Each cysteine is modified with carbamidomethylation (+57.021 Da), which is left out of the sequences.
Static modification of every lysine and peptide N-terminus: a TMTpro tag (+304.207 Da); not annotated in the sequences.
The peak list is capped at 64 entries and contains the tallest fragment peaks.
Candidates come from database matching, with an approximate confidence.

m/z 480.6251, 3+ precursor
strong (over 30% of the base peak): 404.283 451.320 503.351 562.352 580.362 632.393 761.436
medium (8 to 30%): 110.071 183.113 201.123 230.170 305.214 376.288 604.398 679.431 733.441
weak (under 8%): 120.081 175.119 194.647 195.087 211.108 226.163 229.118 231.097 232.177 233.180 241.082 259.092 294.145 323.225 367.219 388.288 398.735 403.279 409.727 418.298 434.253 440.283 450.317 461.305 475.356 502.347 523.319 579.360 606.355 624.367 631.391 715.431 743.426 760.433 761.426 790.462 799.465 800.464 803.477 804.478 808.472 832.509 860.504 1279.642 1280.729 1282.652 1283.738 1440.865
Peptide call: VVEEVEK
ID confidence: 0.99
Competing matches: none found
Explained intensity: 81% | Bond coverage: 6 of 6 | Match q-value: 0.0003 | Precursor neutral mass: 1438.853 Da | Order not fixed by the main ion series: none
Fragment ions:
201.123	int VE-CO
211.108	int VE-H2O
226.163	y1^2
229.118	int VE
231.097	int EE-CO
241.082	int EE-H2O
259.092	int EE
305.214	whole tag
376.288	a1
404.283	b1
451.320	y1
475.356	a2
503.351	b2
562.352	y2-H2O
580.362	y2
604.398	a3
632.393	b3
679.431	y3
733.441	a4
743.426	b4-H2O
761.436	b4
790.462	y4-H2O
808.472	y4
832.509	a5
860.504	b5

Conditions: The sample was obtained from Rattus norvegicus. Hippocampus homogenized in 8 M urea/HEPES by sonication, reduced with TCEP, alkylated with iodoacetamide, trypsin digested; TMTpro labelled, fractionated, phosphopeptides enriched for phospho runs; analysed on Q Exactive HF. Experimental condition: material: hippocampus; time: aged (70 weeks old at start); tmt mix: ethanol gavage and water gavage rats; fraction: 18. Digestion enzyme: trypsin. MS instrument: Q Exactive HF.